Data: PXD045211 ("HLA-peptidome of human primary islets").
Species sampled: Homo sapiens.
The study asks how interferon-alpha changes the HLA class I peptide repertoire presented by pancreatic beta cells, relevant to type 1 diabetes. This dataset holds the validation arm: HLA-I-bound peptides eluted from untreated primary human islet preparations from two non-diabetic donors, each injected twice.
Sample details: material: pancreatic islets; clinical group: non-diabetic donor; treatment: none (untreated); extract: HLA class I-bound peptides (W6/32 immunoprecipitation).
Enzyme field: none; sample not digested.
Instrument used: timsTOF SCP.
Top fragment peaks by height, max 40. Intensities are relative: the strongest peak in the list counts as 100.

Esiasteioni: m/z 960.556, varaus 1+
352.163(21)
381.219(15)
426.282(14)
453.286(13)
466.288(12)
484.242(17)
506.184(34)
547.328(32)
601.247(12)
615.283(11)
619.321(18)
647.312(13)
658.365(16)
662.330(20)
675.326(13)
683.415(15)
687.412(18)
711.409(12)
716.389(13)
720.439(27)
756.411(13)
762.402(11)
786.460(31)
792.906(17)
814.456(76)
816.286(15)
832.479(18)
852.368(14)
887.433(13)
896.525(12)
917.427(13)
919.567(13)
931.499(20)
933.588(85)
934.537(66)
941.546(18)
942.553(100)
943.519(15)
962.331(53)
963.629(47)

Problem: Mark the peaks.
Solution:
mz,ion
547.328,y5
832.479,y8 +LGD
658.365,b6
814.456,b8 +GV
786.460,a8
942.553,p-H2O
943.519,p-NH3

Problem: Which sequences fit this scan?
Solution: KLGDIMGVK (0.98)

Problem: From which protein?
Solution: Pre-mRNA-splicing factor ATP-dependent RNA helicase PRP16 (DHX38, Q92620), residues 474 to 482.

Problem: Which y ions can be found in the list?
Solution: y5 and y8.